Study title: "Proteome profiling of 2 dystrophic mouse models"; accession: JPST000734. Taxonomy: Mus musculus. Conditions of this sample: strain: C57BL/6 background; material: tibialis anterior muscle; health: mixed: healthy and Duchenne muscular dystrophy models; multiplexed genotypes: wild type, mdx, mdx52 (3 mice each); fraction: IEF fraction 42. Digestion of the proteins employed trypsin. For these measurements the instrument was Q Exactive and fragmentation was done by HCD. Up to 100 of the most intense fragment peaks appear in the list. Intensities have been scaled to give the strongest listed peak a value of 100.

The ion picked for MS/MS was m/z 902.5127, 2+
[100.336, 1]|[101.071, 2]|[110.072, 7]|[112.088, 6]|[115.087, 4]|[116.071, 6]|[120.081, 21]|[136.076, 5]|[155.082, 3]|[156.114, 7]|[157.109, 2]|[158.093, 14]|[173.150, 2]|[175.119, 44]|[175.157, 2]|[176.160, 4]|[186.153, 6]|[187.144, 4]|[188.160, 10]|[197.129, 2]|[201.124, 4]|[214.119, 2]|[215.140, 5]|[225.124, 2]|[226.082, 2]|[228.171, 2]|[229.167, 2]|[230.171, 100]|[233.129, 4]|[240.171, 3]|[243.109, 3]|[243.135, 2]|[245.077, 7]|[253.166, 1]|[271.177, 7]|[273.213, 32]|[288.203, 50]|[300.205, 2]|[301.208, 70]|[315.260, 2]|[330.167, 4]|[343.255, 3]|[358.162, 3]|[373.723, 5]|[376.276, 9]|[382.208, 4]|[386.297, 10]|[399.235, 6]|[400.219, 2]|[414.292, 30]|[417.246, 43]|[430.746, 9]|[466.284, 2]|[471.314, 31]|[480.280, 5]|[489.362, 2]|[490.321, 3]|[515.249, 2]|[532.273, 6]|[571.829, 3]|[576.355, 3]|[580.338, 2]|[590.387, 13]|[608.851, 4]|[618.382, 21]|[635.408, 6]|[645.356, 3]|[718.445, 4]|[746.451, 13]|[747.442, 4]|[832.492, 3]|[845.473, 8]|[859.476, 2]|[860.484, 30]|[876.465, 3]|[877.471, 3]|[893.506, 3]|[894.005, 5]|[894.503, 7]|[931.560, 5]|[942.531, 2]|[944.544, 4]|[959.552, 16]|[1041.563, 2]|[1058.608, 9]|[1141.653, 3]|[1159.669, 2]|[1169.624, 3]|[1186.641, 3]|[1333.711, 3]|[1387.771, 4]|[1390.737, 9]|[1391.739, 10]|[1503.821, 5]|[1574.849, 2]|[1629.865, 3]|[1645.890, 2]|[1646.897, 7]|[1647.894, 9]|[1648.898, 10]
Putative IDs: {"(+229.16)-ALGFQNVVTIDELR": "almost certain"}
PTMs: a TMT 6/10/11-plex tag on the N-terminus
Molecular formula: C78[13C]4H135N20[15N]O24
Monoisotopic mass: 1803.0093 Da
Precursor error: +0.8 ppm
Intensity explained: 77%
Bonds covered: 11 of 13
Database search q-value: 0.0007
Source protein: Haloacid dehalogenase-like hydrolase domain-containing 5 (Hdhd5, Q91WM2)
Position in protein: 148-161
Protein's organism: Mus musculus
Measured neutral mass: 1803.011 Da
Order taken from the database: Q5-N6, V8-T9
Interpreted peaks: 101.071 (imm. Q); 112.088 (imm. R-NH3); 120.081 (imm. F); 157.109 (y1-H2O); 158.093 (y1-NH3); 175.119 (y1); 187.144 (int TI-CO); 197.129 (int TI-H2O); 201.124 (int VT); 214.119 (int NV); 215.140 (int TI); 225.124 (int EL-H2O); 230.171 (intact tag); 243.109 (int QN); 243.135 (int EL); 245.077 (int DE); 271.177 (y2-NH3); 273.213 (a1); 288.203 (y2); 301.208 (b1); 330.167 (int TID); 358.162 (int IDE); 386.297 (a2); 399.235 (y3-H2O); 400.219 (y3-NH3); 414.292 (b2); 417.246 (y3); 471.314 (b3); 515.249 (y4-NH3); 532.273 (y4); 590.387 (a4); 618.382 (b4); 645.356 (y5); 832.492 (a6); 845.473 (y7); 860.484 (b6); 893.506 (precursor-H2O²⁺); 894.005 (precursor-NH3²⁺); 894.503 (precursor-NH3²⁺ 13C); 931.560 (a7); 942.531 (b7-NH3); 944.544 (y8); 959.552 (b7); 1041.563 (y9-NH3); 1141.653 (b9-H2O); 1159.669 (b9); 1169.624 (y10-NH3); 1186.641 (y10); 1333.711 (y11); 1387.771 (b11); 1390.737 (y12); 1391.739 (y12 13C); 1503.821 (y13)